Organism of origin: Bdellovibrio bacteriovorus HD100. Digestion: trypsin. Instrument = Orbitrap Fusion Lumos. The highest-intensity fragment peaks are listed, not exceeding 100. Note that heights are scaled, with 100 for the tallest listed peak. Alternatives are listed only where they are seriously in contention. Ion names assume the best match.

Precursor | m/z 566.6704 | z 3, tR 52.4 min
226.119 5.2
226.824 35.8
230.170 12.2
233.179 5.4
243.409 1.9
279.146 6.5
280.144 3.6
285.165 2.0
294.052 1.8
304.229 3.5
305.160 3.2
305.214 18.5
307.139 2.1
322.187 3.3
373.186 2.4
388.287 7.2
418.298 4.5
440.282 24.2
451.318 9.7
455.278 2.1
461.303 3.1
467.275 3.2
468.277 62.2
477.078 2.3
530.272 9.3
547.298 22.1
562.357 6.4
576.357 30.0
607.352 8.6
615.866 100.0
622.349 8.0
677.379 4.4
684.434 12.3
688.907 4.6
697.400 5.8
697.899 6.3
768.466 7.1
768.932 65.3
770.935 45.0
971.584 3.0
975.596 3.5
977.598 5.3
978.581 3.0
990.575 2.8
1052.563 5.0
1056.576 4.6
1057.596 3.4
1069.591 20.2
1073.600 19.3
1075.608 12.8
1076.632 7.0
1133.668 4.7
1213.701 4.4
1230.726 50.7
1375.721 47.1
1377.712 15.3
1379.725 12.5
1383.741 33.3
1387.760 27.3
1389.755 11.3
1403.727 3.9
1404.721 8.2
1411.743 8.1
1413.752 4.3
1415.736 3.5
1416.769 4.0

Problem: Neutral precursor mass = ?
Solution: The calculation (m/z − 1.00728) × 3 returns 1696.989 Da.

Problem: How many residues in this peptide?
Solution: A total of 9 residues.

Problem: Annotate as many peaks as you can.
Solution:
m/z 322.187: y2 +FR
m/z 547.298: y4 +PQ
m/z 1133.668: y7 +GPK(tmtpro)
m/z 1230.726: y8 +P
m/z 615.866: y8²⁺
m/z 468.277: b1 +(tmtpro)-Y
m/z 622.349: b3 +PG
m/z 576.357: b5²⁺ +PK(tmtpro)
m/z 688.907: b7²⁺ +PQ
m/z 305.160: y2-NH3
m/z 530.272: y4-NH3
m/z 1213.701: y8-NH3
m/z 607.352: y8-NH3²⁺
m/z 440.282: a1
m/z 373.186: internal-PQF
m/z 684.434: internal-PGPK(tmtpro)
m/z 305.214: whole tag

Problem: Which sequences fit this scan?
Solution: (tmtpro)-YPGPK(tmtpro)PQFR (prob. 0.98)

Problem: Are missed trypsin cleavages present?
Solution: Zero missed sites.

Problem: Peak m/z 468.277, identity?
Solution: m/z 468.277 is identified as b1, representing the first residue (Y), charge 1+.